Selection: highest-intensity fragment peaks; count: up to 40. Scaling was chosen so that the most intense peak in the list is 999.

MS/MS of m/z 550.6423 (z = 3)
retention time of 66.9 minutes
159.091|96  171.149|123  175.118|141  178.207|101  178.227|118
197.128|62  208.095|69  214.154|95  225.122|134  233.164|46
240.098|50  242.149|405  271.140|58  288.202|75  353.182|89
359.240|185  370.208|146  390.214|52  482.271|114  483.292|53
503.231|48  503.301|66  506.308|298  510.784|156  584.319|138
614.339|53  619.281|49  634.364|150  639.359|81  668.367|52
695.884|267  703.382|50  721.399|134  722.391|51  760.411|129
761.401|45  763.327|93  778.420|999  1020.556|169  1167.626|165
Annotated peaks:
175.118,y_1 +R
288.202,y_2 +I
359.240,y_3 +A
506.308,y_4 +F
634.364,y_5 +Q
721.399,y_6 +S
778.420,y_7 +G
1020.556,y_8 +K[GG]
510.784,y_8++
1167.626,y_9 +F
584.319,y_9++
242.149,b_2 +LQ
370.208,b_3 +Q
483.292,b_4 +L
703.382,y_6-H2O
760.411,y_7-H2O
695.884,y_11-H2O++
225.122,b_2-NH3
353.182,b_3-NH3
214.154,a_2
390.214,internal-FK[GG]
503.301,internal-LFK[GG]
Peptide: LQQLFK[GG]GSQFAIR (prob. 99%)
Modified residues: a diglycine remnant of ubiquitin on K6 | Molecular formula: C75H120N22O20 | Precursor error: +0.1 ppm | Intensity explained: 76% | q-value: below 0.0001 | Protein: Mitochondrial import receptor subunit TOM7 homolog (TOMM7, Q9P0U1) | Stretches of unproven order: L1-Q2

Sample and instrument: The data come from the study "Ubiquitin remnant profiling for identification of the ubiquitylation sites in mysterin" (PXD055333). Organism of origin: Homo sapiens. Peptides were generated by digestion with trypsin. Fragmentation by HCD; spectra measured on Orbitrap Fusion Lumos.